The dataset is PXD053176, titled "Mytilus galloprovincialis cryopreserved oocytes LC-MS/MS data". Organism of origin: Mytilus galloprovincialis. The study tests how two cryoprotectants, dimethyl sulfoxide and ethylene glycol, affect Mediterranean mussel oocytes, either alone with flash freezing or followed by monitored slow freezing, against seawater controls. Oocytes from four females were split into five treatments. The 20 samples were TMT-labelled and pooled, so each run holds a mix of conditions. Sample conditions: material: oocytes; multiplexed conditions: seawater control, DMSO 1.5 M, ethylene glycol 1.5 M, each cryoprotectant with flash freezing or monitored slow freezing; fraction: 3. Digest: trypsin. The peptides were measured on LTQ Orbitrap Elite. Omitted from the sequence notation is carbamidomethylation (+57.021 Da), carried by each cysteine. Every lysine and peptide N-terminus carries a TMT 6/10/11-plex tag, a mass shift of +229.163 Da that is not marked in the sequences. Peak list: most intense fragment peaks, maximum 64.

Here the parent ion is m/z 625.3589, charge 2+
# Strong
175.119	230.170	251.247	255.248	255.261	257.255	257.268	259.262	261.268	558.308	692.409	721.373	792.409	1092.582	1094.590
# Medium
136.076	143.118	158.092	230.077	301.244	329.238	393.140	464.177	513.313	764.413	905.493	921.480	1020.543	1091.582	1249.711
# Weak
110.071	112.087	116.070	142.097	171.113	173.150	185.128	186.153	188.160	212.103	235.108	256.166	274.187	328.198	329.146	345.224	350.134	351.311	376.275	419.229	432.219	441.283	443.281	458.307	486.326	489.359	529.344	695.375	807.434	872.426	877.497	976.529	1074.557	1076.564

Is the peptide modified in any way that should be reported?
No, none.

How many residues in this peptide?
9 residues long.

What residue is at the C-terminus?
Arginine, written R.

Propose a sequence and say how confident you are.
VNDYALAVR [99%]

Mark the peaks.
imm. R-NH3 at 112.087, imm. Y at 136.076, y1-NH3 at 158.092, y1 at 175.119, tag ion at 230.170, int(ALA) at 256.166, y2 at 274.187, a1 at 301.244, y3-NH3 at 328.198, b1 at 329.238, y3 at 345.224, int(DYA) at 350.134, int(NDY) at 393.140, int(YALA) at 419.229, y4-NH3 at 441.283, b2 at 443.281, y4 at 458.307, int(NDYA) at 464.177, y5 at 529.344, b3 at 558.308, y6 at 692.409, b4 at 721.373, a5 at 764.413, b5 at 792.409, y7 at 807.434, a6 at 877.497, b6 at 905.493, y8 at 921.480, b7 at 976.529, prec at 1249.711

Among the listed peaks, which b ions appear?
b1, b2, b3, b4, b5, b6 and b7.

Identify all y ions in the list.
y1, y2, y3, y4, y5, y6, y7 and y8.

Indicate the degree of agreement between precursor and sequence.
Calculated m/z 625.3587 implies an error of +0.3 ppm.